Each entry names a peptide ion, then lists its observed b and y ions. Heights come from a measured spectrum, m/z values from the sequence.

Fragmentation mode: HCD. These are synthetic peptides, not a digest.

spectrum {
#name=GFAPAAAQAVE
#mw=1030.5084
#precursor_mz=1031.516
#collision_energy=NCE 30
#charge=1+
mass       rel. int.  Annotation
--------------------------------
148.060    160        y1
205.097    160        b2
247.129    210        y2
276.134    340        b3
318.166    70         y3
373.187    350        b4
444.224    589        b5
446.225    200        y4
515.261    999        b6
517.262    110        y5
586.298    819        b7
714.357    589        b8
756.389    789        y8
785.394    629        b9
827.426    110        y9
884.462    160        b10
}

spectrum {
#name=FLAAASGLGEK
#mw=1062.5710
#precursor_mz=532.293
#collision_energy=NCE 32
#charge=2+
mass       rel. int.  Annotation
--------------------------------
147.113    30         y1
261.160    480        b2
276.155    20         y2
332.197    160        b3
333.177    120        y3
403.234    30         b4
446.261    50         y4
503.282    90         y5
590.314    190        y6
661.352    250        y7
732.389    320        y8
803.426    999        y9
916.510    70         y10
}

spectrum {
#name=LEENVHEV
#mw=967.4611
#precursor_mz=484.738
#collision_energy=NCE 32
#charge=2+
mass       rel. int.  Annotation
--------------------------------
118.086    40         y1
243.134    529        b2
247.129    30         y2
361.677    10         b6++
372.177    30         b3
384.188    999        y3
426.198    60         b7++
483.256    140        y4
486.219    20         b4
585.288    20         b5
597.299    180        y5
722.347    10         b6
726.342    649        y6
855.384    529        y7
}

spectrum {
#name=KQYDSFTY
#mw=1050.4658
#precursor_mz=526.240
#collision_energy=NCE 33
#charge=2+
mass       rel. int.  Annotation
--------------------------------
182.081    999        y1
257.161    50         b2
283.129    360        y2
420.224    50         b3
435.703    30         b7++
517.229    90         y4
535.251    90         b4
622.283    190        b5
769.352    290        b6
870.399    130        b7
}